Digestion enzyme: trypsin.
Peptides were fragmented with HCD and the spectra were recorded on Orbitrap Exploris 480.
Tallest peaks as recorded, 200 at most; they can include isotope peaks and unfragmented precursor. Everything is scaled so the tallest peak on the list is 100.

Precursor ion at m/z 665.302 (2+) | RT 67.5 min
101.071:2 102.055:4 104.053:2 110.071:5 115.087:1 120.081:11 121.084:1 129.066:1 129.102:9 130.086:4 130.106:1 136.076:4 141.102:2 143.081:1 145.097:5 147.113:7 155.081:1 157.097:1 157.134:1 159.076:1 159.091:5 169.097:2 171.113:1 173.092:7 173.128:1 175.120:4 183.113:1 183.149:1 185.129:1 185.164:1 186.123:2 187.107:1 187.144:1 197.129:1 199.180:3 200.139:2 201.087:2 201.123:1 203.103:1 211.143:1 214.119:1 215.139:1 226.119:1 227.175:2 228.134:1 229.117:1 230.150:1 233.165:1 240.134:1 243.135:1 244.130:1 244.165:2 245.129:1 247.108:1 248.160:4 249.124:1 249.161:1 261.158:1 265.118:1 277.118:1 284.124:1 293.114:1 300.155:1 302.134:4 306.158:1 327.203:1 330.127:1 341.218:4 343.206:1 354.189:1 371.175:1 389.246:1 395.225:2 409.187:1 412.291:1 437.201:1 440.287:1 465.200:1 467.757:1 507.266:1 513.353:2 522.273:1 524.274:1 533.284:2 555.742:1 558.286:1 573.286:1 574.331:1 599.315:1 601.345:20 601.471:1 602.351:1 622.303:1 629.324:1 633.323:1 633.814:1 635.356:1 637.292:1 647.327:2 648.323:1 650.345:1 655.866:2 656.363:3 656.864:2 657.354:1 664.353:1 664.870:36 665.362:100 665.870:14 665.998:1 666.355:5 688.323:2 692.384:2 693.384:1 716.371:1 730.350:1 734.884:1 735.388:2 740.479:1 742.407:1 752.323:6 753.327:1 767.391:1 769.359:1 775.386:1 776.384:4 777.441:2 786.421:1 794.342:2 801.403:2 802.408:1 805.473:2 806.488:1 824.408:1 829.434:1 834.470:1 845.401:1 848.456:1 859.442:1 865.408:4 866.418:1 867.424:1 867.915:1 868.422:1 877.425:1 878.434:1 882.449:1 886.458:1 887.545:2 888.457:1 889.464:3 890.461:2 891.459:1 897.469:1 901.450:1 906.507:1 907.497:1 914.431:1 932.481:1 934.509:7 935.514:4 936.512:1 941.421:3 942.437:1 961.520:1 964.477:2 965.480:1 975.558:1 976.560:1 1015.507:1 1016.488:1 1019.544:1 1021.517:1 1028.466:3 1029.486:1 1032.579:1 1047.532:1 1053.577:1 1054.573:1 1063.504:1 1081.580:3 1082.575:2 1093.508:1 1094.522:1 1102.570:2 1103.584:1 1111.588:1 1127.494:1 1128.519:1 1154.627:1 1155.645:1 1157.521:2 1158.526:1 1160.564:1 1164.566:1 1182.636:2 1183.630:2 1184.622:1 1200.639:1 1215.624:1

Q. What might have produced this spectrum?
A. {"TAEYIDDIM[Oxidation]SR": "99%"}

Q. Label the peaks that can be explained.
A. immonium E at 102.055; immonium M at 104.053; immonium Y at 136.076; a2 at 145.097; b2-H2O at 155.081; b2 at 173.092; y1 at 175.120; y2-NH3 at 245.129; b3-H2O at 284.124; b3 at 302.134; y3 at 409.187; a4 at 437.201; b4 at 465.200; y4 at 522.273; y5 at 637.292; y6-CH4SO at 688.323; y6 at 752.323; y6 iso1 at 753.327; y7 at 865.408; y7 iso1 at 866.418; y7 iso2 at 867.424; y7 iso3 at 868.422; y8-CH4SO at 964.477; y8-CH4SO iso1 at 965.480; y8 at 1028.466; y9-CH4SO at 1093.508; y9 at 1157.521; y9 iso1 at 1158.526

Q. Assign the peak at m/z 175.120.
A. m/z 175.120, ion y1, the last residue (R), charge 1+.

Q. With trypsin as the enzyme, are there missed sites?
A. Zero.

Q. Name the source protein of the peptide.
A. Protein translocase subunit SecY (secY, Q8A496, Bacteroides thetaiotaomicron), residues 359 to 369 (other genes whose proteins hold it: 3).

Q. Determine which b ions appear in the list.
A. b2, b3 and b4.